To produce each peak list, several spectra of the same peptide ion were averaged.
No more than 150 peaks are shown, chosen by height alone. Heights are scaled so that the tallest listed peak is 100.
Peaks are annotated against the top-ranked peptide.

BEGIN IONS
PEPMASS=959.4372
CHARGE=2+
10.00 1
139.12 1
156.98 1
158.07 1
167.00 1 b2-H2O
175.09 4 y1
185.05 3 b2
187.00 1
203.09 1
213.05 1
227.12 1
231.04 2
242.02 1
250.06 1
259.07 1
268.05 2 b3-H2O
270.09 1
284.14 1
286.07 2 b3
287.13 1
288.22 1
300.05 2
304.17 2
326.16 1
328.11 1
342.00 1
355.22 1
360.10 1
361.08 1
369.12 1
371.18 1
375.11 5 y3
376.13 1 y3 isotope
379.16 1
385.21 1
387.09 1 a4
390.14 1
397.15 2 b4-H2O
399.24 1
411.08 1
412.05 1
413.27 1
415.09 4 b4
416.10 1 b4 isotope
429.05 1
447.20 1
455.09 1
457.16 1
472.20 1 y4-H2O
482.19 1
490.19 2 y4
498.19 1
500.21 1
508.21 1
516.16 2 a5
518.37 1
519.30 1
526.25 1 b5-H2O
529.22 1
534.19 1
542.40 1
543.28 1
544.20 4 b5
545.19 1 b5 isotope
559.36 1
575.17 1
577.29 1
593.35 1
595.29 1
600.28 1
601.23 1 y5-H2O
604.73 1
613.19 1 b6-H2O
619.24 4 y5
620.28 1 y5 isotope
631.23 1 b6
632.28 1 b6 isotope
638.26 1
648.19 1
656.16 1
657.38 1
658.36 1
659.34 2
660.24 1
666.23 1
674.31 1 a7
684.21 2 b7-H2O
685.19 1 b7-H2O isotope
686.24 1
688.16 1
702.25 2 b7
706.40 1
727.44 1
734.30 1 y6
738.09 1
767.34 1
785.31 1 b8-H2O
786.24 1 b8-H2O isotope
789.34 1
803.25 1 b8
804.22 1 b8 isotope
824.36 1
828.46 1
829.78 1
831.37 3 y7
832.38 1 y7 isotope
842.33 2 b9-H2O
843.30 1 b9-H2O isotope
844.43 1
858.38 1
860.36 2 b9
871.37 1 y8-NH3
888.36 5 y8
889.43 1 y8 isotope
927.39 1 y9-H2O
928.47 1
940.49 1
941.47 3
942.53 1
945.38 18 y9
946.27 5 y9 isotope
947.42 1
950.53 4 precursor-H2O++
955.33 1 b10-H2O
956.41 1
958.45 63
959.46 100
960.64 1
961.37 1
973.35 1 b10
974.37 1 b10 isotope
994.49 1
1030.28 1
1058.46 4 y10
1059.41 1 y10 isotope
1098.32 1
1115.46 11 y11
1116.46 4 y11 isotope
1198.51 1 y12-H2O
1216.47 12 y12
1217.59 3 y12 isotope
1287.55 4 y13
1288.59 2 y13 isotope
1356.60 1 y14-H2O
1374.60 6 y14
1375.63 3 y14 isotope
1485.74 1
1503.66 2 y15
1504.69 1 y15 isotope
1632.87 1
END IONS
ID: PSTEESATGIGGPDEDSLR
Est. probability: 99%
Mods: none
Chemical formula: C77H124N22O35
Monoisotopic mass: 1916.8599 Da
Share of listed intensity explained: 40%

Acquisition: Material from Zea mays was analysed. Fragmentation was done with HCD. Fragment tolerance: 0.5 m/z.